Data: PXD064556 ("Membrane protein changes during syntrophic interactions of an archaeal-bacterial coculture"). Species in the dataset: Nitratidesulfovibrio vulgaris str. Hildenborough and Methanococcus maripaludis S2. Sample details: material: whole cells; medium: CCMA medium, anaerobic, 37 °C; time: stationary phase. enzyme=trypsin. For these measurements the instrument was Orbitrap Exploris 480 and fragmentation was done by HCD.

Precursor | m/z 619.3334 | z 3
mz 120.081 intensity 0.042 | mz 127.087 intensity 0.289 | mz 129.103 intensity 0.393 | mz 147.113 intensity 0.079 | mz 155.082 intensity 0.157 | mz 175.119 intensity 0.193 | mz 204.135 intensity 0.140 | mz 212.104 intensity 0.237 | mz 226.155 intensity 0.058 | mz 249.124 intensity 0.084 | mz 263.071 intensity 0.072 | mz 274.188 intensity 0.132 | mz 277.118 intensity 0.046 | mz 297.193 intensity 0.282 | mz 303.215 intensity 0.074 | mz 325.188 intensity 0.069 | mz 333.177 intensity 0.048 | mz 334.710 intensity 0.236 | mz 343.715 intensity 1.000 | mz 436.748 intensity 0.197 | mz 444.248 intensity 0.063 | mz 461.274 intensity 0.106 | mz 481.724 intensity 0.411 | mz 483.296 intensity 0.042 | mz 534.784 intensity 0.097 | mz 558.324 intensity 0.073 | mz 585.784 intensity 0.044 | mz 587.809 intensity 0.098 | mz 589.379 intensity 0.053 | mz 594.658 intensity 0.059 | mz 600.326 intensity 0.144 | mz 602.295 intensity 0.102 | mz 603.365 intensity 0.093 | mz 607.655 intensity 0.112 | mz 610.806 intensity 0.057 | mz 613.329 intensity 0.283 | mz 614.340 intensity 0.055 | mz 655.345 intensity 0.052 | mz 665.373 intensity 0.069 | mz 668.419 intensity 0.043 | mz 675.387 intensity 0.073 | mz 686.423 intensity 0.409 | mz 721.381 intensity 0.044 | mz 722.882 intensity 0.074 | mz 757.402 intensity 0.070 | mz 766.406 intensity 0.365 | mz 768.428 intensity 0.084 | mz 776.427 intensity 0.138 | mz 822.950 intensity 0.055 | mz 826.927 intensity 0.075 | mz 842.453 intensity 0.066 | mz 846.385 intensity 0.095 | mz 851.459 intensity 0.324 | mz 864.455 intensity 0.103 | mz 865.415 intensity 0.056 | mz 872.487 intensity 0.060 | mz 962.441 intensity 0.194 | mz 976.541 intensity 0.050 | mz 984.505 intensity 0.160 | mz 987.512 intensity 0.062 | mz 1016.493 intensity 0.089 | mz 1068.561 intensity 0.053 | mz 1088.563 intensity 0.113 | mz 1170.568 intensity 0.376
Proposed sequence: GPGLSDKITDADPKKEGK
Assignment confidence: very high, 99%
Calculated mass: 1854.9687 Da
Error: +5.2 ppm
Intensity explained: 69%
Bonds covered: 15 of 17
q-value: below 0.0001
Source protein: 2,3-bisphosphoglycerate-independent phosphoglycerate mutase (apgM, Q6LXB3)
Taxon: Methanococcus maripaludis
Neutral mass: 1854.978 Da
Order taken from the database: A11-D12, P13-K14
Peak annotations: 127.087 [a2]; 129.103 [y1-H2O]; 147.113 [y1]; 155.082 [b2]; 204.135 [y2]; 212.104 [b3]; 226.155 [int PK]; 297.193 [a4]; 325.188 [b4]; 333.177 [y3]; 334.710 [y6-H2O++]; 343.715 [y6++]; 436.748 [y8++]; 444.248 [y4-NH3]; 461.274 [y4]; 483.296 [int PKKE]; 585.784 [b12++]; 600.326 [y17+++]; 613.329 [prec-H2O+++]; 655.345 [b7]; 665.373 [y12++]; 686.423 [y6]; 722.882 [y13++]; 757.402 [y14-H2O++]; 766.406 [y14++]; 768.428 [b8]; 822.950 [y15++]; 826.927 [b16++]; 842.453 [y16-H2O++]; 851.459 [y16++]; 872.487 [y8]; 984.505 [b10]; 987.512 [y9]; 1088.563 [y10]; 1170.568 [b12]